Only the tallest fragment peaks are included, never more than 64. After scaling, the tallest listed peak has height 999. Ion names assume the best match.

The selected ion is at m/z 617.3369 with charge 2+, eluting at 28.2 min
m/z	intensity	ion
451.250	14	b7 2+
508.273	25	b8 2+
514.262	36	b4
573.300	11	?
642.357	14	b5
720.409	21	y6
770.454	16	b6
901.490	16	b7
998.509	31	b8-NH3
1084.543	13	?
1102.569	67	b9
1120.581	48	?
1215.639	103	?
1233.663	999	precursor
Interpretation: REIDKKMNSI (99%)
Modifications: none; Calculated monoisotopic mass: 1232.6547 Da; Backbone bonds with an ion: 6 of 9; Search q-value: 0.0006; Protein match: Phosphatidylinositol 3-kinase regulatory subunit gamma (PIK3R3, Q92569); Neutral mass: 1232.659 Da; Order not fixed by the main ion series: R1-D4

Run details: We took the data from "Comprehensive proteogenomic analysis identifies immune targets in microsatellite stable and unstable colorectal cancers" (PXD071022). Derived from Homo sapiens. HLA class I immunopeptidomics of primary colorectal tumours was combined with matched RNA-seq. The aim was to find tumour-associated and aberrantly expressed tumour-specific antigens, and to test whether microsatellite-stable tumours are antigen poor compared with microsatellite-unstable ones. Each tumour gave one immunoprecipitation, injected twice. Conditions of this sample: material: primary tumor tissue (large intestine); clinical group: mucinous adenocarcinoma; extract: HLA class I peptides (W6/32 immunoprecipitation). The peptides under study were measured in the absence of a protease digestion step. Mass spectrometer used: Orbitrap Ascend.